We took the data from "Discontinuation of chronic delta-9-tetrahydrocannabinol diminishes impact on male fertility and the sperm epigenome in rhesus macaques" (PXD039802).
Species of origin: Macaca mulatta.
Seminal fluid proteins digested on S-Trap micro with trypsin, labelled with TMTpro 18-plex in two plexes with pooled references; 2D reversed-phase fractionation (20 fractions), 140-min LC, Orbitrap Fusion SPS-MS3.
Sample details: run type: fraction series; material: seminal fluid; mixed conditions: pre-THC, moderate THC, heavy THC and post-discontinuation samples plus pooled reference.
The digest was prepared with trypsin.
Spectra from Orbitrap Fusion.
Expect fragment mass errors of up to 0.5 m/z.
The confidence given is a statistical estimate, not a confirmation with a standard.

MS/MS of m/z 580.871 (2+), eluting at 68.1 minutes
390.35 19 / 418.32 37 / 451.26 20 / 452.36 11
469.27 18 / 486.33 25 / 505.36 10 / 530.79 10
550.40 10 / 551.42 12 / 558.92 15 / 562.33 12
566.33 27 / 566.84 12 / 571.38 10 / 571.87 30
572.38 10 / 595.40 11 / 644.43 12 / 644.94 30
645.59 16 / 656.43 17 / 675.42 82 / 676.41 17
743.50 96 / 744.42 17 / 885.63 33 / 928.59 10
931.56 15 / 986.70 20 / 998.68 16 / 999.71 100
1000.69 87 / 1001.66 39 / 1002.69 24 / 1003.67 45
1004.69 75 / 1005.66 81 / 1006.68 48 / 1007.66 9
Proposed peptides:
1. (+304.21)-ISGLPITR (prob. 99%)
Modified residues: a TMTpro tag on the N-terminus
Formula: C46[13C]7H94N12[15N]2O14
Explained intensity: 36%
Bond coverage: 6 of 7
Species: Macaca mulatta
Measured neutral mass: 1159.727 Da
Peak annotations:
390.35,a1
418.32,b1
469.27,y4-NH3
486.33,y4
505.36,b2
562.33,b3
571.87,parent-H2O 2+
656.43,y6
675.42,b4
676.41,b4 M+1
743.50,y7
744.42,y7 M+1
885.63,b6
986.70,b7